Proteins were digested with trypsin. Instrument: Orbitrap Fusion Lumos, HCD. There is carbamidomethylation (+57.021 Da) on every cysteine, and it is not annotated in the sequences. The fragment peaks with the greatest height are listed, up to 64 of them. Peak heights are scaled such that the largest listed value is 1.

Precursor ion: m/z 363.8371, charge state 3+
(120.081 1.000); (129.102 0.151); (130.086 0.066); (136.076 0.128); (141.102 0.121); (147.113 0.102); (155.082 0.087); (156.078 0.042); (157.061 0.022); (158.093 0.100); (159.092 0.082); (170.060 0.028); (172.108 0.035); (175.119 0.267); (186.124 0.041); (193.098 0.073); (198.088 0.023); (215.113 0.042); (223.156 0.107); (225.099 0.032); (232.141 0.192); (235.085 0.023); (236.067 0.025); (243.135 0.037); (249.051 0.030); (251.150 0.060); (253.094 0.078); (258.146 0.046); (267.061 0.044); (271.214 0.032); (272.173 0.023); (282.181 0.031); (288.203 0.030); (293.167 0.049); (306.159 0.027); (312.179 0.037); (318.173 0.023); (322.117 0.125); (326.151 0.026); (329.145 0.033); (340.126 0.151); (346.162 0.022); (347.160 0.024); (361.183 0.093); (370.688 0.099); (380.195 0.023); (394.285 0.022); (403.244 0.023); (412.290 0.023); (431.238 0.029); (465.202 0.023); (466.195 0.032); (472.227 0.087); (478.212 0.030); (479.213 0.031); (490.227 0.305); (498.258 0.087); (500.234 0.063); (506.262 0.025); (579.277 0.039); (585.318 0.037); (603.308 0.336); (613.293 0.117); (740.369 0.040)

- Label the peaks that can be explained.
  175.119 -> y(1) +R | 232.141 -> y(2) +G | 361.183 -> y(3) +E | 490.227 -> y(4) +E | 603.308 -> y(5) +I | 740.369 -> y(6) +H | 370.688 -> y(6)++ | 158.093 -> y(1)-NH3 | 215.113 -> y(2)-NH3 | 223.156 -> int HI-CO | 225.099 -> int DH-CO | 243.135 -> int IE | 251.150 -> int HI | 253.094 -> int DH | 322.117 -> int SDH-H2O | 340.126 -> int SDH | 380.195 -> int HIE | 120.081 -> F immonium

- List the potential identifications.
  FSDHIEEGR
Confidence: very high
Other contenders: none

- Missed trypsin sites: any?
  Missed cleavages: none.

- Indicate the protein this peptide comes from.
  Flavin-containing monooxygenase 3 (Fmo3, P97501), residues 43 to 51.